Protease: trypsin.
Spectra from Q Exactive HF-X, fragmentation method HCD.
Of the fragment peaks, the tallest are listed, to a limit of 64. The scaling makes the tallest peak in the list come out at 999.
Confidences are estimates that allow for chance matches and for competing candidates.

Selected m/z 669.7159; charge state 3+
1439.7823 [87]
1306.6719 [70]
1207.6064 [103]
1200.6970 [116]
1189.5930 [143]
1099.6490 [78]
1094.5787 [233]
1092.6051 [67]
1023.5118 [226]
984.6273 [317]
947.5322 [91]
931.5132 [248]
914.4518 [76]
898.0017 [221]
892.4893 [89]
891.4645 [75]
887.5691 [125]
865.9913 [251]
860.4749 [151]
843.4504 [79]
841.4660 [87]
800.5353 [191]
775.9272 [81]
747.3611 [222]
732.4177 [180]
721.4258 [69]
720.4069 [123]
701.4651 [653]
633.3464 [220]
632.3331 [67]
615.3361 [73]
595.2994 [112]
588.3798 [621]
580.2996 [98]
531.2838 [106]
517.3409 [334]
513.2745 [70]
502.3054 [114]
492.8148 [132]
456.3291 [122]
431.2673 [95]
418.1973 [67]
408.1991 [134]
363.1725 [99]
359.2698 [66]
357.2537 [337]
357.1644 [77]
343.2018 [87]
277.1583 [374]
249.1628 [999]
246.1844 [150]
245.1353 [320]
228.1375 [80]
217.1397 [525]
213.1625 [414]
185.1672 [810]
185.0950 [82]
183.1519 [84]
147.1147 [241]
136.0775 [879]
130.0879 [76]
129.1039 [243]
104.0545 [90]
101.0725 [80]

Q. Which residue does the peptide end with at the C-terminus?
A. K, that is, lysine.

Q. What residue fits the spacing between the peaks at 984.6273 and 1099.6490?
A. The interval measures 115.0217 and matches aspartate (D), residue mass 115.0269.

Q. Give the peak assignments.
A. y1 at 147.1147, y2 at 246.1844, y3 at 359.2698, y5 at 517.3409, y6 at 588.3798, y7 at 701.4651, y8 at 800.5353, y9 at 887.5691, y10 at 984.6273, y10^2+ at 492.8148, y11 at 1099.6490, y12 at 1200.6970, y17^2+ at 865.9913, y18^2+ at 947.5322, b2 at 277.1583, b9 at 1023.5118, b11 at 1207.6064, b12 at 1306.6719, y1-H2O at 129.1039, y1-NH3 at 130.0879, b8-NH3 at 891.4645, b11-H2O at 1189.5930, b11-H2O^2+ at 595.2994, a2 at 249.1628, int. PS at 185.0950, int. VI-CO at 185.1672, int. VI at 213.1625, int. IAGT at 343.2018, int. SSDK at 418.1973, immonium Y at 136.0775

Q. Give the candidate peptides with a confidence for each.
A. LYSSDKLTDPSVIAGTIVK
Match confidence: secure
Alternative assignments: none close

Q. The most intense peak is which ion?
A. m/z 249.1628 corresponds to a2, i.e. the first 2 residues (LY), charge 1+, minus CO.

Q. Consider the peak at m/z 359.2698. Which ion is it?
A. You are looking at y3 at m/z 359.2698, which corresponds to the last 3 residues (IVK), charge 1+.

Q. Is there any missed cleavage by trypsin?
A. 1, located after K6.

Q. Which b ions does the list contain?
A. b2, b9, b11 and b12.